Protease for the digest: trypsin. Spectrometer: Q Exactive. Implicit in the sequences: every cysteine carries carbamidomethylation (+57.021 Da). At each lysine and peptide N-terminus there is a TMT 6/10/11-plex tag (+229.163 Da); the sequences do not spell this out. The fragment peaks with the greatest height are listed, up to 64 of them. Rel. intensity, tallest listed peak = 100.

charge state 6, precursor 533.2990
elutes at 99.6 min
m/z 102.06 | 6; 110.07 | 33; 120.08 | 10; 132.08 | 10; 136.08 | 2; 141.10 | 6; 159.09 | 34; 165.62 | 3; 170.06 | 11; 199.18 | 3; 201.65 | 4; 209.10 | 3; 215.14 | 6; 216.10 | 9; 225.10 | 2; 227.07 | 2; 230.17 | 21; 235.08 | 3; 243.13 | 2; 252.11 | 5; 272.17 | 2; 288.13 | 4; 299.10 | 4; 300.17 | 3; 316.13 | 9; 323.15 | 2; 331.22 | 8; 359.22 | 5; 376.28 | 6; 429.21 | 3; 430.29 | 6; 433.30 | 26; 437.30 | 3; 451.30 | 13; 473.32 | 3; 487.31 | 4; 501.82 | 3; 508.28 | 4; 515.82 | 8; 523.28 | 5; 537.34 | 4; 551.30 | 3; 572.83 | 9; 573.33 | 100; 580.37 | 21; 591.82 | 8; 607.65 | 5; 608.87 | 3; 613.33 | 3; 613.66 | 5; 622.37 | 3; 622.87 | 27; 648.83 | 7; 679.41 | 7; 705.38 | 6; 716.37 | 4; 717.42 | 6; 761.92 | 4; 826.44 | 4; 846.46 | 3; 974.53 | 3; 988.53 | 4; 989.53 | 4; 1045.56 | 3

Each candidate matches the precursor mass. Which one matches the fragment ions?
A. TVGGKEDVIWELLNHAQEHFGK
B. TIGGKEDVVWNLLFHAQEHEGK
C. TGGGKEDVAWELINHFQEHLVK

Best fit: A

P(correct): 0.99
Peaks accounted for: {"Imm-E": 102.06, "Imm-H": 110.07, "Imm-F": 120.08, "Imm-W": 159.09, "internal HA": 209.10, "internal EL-CO": 215.14, "whole tag": 230.17, "internal EL": 243.13, "internal NH": 252.11, "internal WE-CO": 288.13, "internal IW": 300.17, "internal WE": 316.13, "internal NHA": 323.15, "b1": 331.22, "y4^2+": 359.22, "y1": 376.28, "internal IWE": 429.21, "b2": 430.29, "y2": 433.30, "b5^2+": 451.30, "b3": 487.31, "y11^3+": 508.28, "b6^2+": 515.82, "y7^2+": 523.28, "y12^3+": 551.30, "b7^2+": 573.33, "y3": 580.37, "y8^2+": 591.82, "y13^3+": 613.33, "b8^2+": 622.87, "y9^2+": 648.83, "b9^2+": 679.41, "y10^2+": 705.38, "y4": 717.42, "y11^2+": 761.92, "y12^2+": 826.44, "y5": 846.46, "y6": 974.53, "y7": 1045.56}